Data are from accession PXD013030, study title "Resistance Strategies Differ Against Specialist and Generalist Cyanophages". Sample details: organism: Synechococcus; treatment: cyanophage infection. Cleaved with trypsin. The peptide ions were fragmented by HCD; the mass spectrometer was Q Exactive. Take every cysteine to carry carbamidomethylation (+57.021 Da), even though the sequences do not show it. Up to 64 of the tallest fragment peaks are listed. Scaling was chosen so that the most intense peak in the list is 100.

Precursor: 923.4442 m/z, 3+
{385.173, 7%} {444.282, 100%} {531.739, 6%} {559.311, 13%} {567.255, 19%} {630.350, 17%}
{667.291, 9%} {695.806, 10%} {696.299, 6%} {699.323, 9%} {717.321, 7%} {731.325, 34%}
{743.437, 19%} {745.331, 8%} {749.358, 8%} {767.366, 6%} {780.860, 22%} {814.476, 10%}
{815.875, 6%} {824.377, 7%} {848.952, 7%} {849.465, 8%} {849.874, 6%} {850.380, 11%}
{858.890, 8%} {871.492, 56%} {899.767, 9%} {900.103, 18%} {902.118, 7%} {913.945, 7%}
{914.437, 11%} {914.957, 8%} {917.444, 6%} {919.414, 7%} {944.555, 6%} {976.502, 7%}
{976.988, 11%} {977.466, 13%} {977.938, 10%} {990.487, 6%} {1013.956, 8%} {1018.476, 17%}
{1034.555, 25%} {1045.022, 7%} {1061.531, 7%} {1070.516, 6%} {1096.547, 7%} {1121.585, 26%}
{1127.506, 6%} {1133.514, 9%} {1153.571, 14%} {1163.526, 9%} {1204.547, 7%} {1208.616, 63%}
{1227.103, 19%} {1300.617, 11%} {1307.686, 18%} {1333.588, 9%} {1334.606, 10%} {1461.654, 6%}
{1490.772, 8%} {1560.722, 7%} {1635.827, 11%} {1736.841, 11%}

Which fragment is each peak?
  444.28 y4
  559.31 y5 +D
  630.35 y6 +A
  743.44 y7 +L
  814.48 y8 +A
  871.49 y9 +G
  1034.56 y10 +Y
  1121.59 y11 +S
  1208.62 y12 +S
  1307.69 y13 +V
  1635.83 y16 +AEQ
  1096.55 y21 2+
  1153.57 y22 2+ +N
  1227.10 y23 2+ +F
  1300.62 y24 2+ +M[Oxidation]
  899.77 y25 3+ +P
  919.41 b8
  1018.48 b9 +V
  1133.51 b10 +N[Deamidated]
  567.26 b10 2+
  1204.55 b11 +A
  1333.59 b12 +E
  667.29 b12 2+
  1461.65 b13 +Q
  731.33 b13 2+
  1560.72 b14 +V
  780.86 b14 2+
  824.38 b15 2+ +S
  977.94 b18 2+ +SYG
  815.88 b15-NH3 2+
  858.89 b16-H2O 2+
  990.49 a9
  902.12 prec-CH4SO 3+
  917.44 prec-H2O 3+
  900.10 y25 3+ isotope

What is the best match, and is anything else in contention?
#1 APM[Oxidation]FNADRVN[Deamidated]AEQVSSYGALADPSLK (95%)